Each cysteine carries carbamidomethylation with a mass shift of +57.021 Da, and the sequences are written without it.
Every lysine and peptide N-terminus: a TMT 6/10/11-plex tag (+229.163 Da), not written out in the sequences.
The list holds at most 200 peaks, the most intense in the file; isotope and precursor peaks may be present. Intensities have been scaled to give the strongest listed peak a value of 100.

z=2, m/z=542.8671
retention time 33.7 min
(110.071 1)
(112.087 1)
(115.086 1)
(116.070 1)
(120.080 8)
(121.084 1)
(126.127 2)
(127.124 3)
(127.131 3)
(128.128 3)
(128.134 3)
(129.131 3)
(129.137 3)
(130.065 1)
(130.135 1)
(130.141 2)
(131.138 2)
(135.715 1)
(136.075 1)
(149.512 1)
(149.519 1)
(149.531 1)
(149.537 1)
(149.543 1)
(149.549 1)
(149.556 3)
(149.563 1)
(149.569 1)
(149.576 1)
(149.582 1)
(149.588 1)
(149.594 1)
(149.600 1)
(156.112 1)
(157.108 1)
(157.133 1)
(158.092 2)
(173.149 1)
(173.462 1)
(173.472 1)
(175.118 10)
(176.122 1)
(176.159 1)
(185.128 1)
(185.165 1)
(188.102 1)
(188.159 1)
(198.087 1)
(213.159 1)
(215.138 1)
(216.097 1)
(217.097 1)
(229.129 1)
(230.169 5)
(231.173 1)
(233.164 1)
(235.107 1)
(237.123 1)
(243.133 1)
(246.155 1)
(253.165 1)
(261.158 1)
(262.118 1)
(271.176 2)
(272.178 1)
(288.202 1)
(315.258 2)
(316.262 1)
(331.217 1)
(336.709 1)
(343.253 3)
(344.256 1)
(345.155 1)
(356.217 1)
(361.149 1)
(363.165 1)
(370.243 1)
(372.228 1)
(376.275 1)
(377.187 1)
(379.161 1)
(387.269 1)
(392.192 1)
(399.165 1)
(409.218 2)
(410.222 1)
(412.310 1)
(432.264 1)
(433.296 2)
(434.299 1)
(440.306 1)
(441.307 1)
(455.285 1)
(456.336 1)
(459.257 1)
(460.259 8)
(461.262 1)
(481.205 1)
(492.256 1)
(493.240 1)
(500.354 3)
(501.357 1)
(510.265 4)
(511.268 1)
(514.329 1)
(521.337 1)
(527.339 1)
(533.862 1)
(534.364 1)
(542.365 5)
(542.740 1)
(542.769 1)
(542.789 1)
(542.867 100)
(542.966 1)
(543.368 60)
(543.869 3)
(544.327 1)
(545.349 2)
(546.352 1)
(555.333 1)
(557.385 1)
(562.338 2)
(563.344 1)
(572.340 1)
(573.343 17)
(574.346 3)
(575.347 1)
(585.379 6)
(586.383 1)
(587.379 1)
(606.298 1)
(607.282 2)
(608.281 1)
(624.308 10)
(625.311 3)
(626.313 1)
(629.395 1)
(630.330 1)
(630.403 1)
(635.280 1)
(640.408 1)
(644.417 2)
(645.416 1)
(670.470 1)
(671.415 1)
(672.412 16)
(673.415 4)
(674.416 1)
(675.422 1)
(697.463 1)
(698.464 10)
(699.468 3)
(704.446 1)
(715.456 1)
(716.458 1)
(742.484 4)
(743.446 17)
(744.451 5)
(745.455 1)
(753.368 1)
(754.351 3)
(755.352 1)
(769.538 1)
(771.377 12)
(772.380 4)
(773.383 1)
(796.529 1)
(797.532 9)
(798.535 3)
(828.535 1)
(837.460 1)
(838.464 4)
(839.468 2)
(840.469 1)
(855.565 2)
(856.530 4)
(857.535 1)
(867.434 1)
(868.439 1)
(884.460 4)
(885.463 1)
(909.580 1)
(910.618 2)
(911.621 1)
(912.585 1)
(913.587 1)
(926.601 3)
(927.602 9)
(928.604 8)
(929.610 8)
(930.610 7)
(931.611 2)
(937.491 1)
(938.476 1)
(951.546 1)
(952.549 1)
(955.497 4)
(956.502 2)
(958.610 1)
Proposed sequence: ILELVLR (confidence 99%)
Theoretical neutral mass: 1083.7219 Da; Precursor mass error: -2.0 ppm; Protein: Membrane-spanning ATPase-like protein (CTHT_0034230, G0S654); Residues: 293-299; Observed mass: 1083.720 Da
Fragment ions:
m/z 112.087: immonium R-NH3
m/z 126.127: reporter
m/z 127.124: reporter
m/z 127.131: reporter
m/z 128.128: reporter
m/z 128.134: reporter
m/z 129.131: reporter
m/z 129.137: reporter
m/z 130.135: reporter
m/z 130.141: reporter
m/z 131.138: reporter
m/z 157.108: y1-H2O+
m/z 158.092: y1-NH3+
m/z 175.118: y1+
m/z 176.122: y1+ 13C
m/z 230.169: cleaved tag
m/z 231.173: cleaved tag 13C
m/z 271.176: y2-NH3+
m/z 272.178: y2-NH3+ 13C
m/z 288.202: y2+
m/z 315.258: a1+
m/z 316.262: a1+ 13C
m/z 343.253: b1+
m/z 344.256: b1+ 13C
m/z 356.217: LEL internal
m/z 370.243: y3-NH3+
m/z 387.269: y3+
m/z 455.285: LELV internal
m/z 456.336: b2+
m/z 500.354: y4+
m/z 501.357: y4+ 13C
m/z 533.862: precursor-H2O++
m/z 534.364: precursor-H2O++ 13C
m/z 542.867: precursor++
m/z 543.368: precursor++ 13C
m/z 543.869: precursor++ 13C2
m/z 557.385: a3+
m/z 585.379: b3+
m/z 586.383: b3+ 13C
m/z 629.395: y5+
m/z 630.403: y5+ 13C
m/z 670.470: a4+
m/z 698.464: b4+
m/z 699.468: b4+ 13C
m/z 742.484: y6+
m/z 769.538: a5+
m/z 797.532: b5+
m/z 798.535: b5+ 13C
m/z 910.618: b6+
m/z 911.621: b6+ 13C

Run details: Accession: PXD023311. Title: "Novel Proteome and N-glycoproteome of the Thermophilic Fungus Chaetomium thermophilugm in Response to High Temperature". Species of origin: Thermochaetoides thermophila. The sample: strain: CGMCC 3.17990; material: mycelium; medium: CCM medium; time: 3 days growth; temperature: 30, 50 and 55 °C mixed in one TMT set; fraction: 10. Protein digestion was performed with trypsin. Fragmentation was carried out by HCD, with Q Exactive Plus as the instrument.